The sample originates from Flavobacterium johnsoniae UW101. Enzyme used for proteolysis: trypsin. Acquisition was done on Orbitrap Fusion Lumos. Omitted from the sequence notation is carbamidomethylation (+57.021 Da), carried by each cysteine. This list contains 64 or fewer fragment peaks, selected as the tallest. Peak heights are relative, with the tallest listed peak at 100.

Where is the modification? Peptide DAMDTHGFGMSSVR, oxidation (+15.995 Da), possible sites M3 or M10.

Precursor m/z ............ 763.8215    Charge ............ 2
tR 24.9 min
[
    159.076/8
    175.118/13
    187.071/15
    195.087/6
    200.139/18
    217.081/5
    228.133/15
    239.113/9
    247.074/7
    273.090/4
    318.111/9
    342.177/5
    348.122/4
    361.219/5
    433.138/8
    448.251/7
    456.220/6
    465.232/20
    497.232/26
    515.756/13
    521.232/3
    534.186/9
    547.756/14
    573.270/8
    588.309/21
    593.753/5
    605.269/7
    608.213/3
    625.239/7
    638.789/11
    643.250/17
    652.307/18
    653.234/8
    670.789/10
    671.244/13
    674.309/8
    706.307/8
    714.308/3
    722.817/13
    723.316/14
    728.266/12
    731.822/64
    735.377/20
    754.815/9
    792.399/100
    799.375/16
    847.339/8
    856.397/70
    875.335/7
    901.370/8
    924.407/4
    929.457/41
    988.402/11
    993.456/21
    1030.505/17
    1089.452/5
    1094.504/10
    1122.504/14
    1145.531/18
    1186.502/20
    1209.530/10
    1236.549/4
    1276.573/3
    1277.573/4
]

Evidence: y9++ at 497.232, y8 at 856.397 and y9 at 993.456. Fits M10. Does not fit M3. The site turns out to be M10: DAMDTHGFGM(+15.99)SSVR.

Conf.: 0.99
Assigned peaks: y1 (175.12), y3 (361.22), y4 (448.25), y6 (652.31), y7 (799.38), y8 (856.40), y9 (993.46), y9++ (497.23), y10 (1094.50), y10++ (547.76), y11 (1209.53), y11++ (605.27), y12++ (670.79), y13++ (706.31), b2 (187.07), b3 (318.11), b4 (433.14), b5 (534.19), b6 (671.24), b7 (728.27), b8 (875.34), y6-CH4SO (588.31), y7-CH4SO (735.38), y8-CH4SO (792.40), y9-CH4SO (929.46), y9-CH4SO++ (465.23), y10-CH4SO (1030.51), y10-CH4SO++ (515.76), y11-CH4SO (1145.53), y11-CH4SO++ (573.27), y12-CH4SO (1276.57), y12-CH4SO++ (638.79), y13-CH4SO++ (674.31), b6-H2O (653.23), a2 (159.08), a6 (643.25), a8 (847.34), p-CH4SO++ (731.82), p-H2O++ (754.82), int. MDT (348.12), y12-CH4SO M+1 (1277.57)
Looks chimeric with: NINPTSGGSDSM(+15.99)FGK, 2+, precursor 764.34. Ions: b2 (228.13), b3 (342.18), y9 (901.37), y10 (988.40), y11 (1089.45), y12 (1186.50)